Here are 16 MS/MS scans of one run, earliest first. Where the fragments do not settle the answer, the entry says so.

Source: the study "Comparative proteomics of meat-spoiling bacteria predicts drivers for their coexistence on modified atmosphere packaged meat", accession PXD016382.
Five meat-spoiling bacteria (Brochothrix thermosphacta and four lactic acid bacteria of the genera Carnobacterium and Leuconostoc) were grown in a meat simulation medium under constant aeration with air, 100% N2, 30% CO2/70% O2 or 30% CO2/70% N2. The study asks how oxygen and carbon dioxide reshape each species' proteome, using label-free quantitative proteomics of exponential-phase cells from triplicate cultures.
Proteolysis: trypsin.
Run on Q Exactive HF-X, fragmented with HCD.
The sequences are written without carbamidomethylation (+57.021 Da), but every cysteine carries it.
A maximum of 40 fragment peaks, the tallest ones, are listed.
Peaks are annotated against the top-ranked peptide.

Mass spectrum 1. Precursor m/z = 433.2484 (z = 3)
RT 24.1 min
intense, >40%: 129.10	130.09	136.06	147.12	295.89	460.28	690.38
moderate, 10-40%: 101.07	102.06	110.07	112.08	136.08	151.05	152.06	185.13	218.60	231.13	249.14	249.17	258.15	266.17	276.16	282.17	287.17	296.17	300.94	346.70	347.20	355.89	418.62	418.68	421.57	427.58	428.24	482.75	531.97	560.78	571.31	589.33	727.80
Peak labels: 147.12 [y1 +K], 276.16 [y2 +E], 347.20 [y3 +A], 460.28 [y4 +L], 589.33 [y5 +E], 690.38 [y6 +T], 266.17 [b2 +KH], 129.10 [y1-H2O], 130.09 [y1-NH3], 258.15 [y2-H2O], 571.31 [y5-H2O], 249.14 [b2-NH3], 296.17 [b5-NH3(2+)], 346.70 [b6-NH3(2+)], 427.58 [precursor-NH3(3+)], 101.07 [imm(Q)], 102.06 [imm(E)], 110.07 [imm(H)]
Proposed peptide: KHLTQTELAEK
Reliability: 0.99
Not ruled out: none
Calculated mass: 1296.7038 Da | Precursor error: +15.1 ppm | Matched intensity: 56% | Cleavages seen: 7 of 10

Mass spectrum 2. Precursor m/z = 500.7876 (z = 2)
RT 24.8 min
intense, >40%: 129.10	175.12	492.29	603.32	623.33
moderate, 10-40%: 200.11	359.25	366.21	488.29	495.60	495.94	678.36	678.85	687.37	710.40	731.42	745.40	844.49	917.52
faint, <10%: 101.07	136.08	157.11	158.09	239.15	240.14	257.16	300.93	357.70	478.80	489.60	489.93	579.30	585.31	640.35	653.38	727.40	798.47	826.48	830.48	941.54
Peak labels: 175.12 [y1 +R], 640.35 [b6], 158.09 [y1-NH3], 257.16 [y2-NH3], 239.15 [b2-NH3]
Proposed peptide: RVPSAESVR
Reliability: 0.60
Not ruled out: none of these [0.40]

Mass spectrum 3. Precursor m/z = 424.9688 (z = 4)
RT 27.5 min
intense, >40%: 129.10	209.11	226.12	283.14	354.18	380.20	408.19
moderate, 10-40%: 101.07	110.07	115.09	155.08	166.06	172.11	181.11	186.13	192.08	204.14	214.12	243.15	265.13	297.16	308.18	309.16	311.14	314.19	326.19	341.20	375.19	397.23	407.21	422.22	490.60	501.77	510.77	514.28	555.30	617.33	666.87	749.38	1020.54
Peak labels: -
Proposed peptide: no reliable match

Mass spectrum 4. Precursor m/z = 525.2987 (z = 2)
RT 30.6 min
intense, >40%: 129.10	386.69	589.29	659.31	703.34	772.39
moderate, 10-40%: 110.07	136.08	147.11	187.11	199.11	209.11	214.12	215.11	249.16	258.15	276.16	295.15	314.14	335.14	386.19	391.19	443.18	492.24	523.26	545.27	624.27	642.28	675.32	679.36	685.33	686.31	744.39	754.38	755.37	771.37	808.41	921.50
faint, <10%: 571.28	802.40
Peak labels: 679.36 [y6], 808.41 [y7 +E], 921.50 [y8 +L]
Proposed peptide: KLEAFAQSR
Reliability: 0.70
Not ruled out: none of these [0.30]

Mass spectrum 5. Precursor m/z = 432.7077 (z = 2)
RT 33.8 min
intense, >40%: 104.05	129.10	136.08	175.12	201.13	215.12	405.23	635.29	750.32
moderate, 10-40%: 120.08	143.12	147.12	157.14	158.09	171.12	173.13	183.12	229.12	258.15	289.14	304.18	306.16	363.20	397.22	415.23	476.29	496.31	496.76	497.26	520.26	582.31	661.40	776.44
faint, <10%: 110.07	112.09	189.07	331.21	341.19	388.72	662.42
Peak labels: -
Proposed peptide: unknown

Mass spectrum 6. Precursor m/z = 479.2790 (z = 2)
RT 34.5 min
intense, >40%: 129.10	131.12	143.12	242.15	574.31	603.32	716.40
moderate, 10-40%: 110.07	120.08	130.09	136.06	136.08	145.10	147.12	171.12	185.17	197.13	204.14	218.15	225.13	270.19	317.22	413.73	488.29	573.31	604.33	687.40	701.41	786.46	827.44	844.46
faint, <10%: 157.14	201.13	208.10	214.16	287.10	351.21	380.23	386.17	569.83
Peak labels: -
Proposed peptide: no confident match

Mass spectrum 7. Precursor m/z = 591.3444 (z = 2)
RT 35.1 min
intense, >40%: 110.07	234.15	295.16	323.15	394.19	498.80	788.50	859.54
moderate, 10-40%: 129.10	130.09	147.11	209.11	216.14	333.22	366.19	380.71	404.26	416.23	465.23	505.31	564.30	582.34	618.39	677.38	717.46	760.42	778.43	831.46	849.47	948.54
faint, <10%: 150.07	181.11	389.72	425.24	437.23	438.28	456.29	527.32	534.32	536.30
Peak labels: 147.11 [y1 +K], 404.26 [y4 +SLG], 505.31 [y5 +T], 677.38 [b6], 778.43 [b7 +T], 389.72 [b7(2+)], 129.10 [y1-H2O], 130.09 [y1-NH3], 760.42 [b7-H2O], 380.71 [b7-H2O(2+)], 582.34 [precursor-H2O(2+)]
Proposed peptide: KGTRSFTSLGK
Reliability: 0.70
Not ruled out: none of these [0.30]

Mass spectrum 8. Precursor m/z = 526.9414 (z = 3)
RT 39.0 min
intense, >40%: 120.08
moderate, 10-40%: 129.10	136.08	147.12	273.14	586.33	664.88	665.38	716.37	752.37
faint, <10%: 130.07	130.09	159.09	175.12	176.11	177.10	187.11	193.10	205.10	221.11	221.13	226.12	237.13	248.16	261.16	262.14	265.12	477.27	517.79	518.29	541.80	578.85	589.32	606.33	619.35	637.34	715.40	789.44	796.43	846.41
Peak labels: -
Proposed peptide: none found

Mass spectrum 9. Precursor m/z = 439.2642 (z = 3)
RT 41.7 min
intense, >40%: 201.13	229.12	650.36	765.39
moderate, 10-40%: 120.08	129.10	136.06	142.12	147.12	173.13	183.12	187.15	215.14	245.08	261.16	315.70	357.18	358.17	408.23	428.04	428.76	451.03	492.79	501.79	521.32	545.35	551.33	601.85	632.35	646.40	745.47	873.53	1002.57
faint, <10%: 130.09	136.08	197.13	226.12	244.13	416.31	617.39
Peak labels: -
Proposed peptide: no peptide assigned

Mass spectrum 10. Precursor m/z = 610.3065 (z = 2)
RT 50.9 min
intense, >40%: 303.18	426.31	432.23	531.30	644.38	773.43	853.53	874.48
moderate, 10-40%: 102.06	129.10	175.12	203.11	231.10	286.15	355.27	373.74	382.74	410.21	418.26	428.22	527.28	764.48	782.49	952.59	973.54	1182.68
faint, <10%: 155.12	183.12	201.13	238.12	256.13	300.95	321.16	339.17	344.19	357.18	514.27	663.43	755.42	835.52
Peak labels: -
Proposed peptide: unassigned

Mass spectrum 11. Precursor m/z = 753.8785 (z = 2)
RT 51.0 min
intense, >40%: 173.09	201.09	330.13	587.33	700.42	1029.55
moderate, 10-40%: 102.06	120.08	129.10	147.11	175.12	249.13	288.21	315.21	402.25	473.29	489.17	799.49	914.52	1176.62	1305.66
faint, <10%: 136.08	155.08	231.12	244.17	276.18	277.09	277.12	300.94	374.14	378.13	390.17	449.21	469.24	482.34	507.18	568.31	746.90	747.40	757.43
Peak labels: -
Proposed peptide: unassigned

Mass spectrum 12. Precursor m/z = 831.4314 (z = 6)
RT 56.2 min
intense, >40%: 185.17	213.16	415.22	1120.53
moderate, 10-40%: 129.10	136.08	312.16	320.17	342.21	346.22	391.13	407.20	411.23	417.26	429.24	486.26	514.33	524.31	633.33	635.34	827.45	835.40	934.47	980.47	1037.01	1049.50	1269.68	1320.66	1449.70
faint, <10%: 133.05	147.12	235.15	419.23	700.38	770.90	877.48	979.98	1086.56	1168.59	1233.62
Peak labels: -
Proposed peptide: no peptide assigned

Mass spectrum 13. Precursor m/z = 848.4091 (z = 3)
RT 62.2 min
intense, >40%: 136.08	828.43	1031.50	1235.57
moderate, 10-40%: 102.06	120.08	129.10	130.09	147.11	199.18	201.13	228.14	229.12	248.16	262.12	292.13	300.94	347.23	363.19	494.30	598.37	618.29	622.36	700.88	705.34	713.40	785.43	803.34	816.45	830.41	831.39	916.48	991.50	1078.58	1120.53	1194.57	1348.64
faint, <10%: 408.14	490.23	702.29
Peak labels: -
Proposed peptide: unidentified

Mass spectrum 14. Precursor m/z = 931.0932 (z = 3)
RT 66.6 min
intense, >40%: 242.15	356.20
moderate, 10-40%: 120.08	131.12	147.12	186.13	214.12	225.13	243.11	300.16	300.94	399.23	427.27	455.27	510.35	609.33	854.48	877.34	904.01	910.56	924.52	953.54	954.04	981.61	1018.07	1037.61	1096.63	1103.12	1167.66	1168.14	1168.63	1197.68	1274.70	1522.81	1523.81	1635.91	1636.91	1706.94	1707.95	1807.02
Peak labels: -
Proposed peptide: no peptide assigned

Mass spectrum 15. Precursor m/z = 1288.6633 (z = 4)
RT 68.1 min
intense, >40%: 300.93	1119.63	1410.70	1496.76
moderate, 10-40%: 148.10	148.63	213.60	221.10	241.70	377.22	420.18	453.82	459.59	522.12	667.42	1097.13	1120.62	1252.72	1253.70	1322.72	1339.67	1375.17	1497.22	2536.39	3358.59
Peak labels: -
Proposed peptide: unidentified

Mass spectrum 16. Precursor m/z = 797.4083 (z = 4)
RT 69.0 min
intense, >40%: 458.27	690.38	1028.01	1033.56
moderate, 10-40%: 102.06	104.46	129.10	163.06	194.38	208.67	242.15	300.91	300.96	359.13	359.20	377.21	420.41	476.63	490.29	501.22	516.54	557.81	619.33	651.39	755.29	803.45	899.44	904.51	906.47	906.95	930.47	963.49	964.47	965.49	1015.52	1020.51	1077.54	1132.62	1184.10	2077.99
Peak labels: 377.21 [y3 +TEK], 490.29 [y4 +L], 619.33 [y5 +E], 690.38 [y6 +A], 803.45 [y7 +L], 904.51 [y8 +T], 1033.56 [y9 +E], 1132.62 [y10 +V], 359.20 [b3 +TKE], 458.27 [b4 +V], 906.47 [b16(2+)], 963.49 [b17(2+) +N], 1028.01 [b18(2+) +E], 1077.54 [b19(2+) +V], 129.10 [y1-H2O], 557.81 [y10-H2O(2+)], 359.13 [internal DNE], 102.06 [imm(E)]
Proposed peptide: TKEVPELDDELAKDIDNEVETLAELTEK
Reliability: 0.90
Not ruled out: none
Calculated mass: 3185.5715 Da | Precursor error: +10.2 ppm | Matched intensity: 63% | Cleavages seen: 12 of 27